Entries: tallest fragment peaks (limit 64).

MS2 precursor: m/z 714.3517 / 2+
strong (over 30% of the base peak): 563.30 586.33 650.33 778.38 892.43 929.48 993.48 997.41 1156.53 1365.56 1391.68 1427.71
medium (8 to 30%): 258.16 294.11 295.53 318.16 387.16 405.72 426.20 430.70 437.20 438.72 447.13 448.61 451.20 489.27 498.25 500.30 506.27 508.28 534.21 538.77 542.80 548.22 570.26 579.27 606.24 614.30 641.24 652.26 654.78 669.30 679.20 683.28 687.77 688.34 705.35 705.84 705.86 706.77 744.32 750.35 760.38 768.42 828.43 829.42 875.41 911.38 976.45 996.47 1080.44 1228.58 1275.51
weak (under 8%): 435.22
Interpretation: VTAYTNQSGALM[Oxidation]R (very strong, 99%)
PTMs: oxidation on M12; Calculated monoisotopic mass: 1426.6875 Da; Precursor error: +1.0 ppm; Intensity explained: 44%; Bonds covered: 8 of 12; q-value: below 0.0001; Neutral mass: 1426.689 Da; Residues whose order the peaks leave open: V1-T2, N6-Q7, L11-R13
Annotation:
m/z 258.16: y(2)-CH4SO
m/z 387.16: int. NQSG
m/z 435.22: b(4)
m/z 437.20: int. TAYT
m/z 506.27: y(4)
m/z 563.30: y(5)
m/z 570.26: y(10)-NH3²⁺
m/z 586.33: y(6)-CH4SO
m/z 614.30: y(11)²⁺
m/z 650.33: y(6)
m/z 705.35: p-H2O²⁺
m/z 705.84: p-NH3²⁺
m/z 705.86: p-H2O²⁺+i
m/z 760.38: y(7)-H2O
m/z 778.38: b(7)
m/z 875.41: y(8)-NH3
m/z 892.43: y(8)
m/z 929.48: y(9)-CH4SO
m/z 976.45: b(10)-NH3
m/z 993.48: b(10)
m/z 1156.53: y(10)

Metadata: The proteins underwent trypsin digestion. Spectrometer: timsTOF Pro.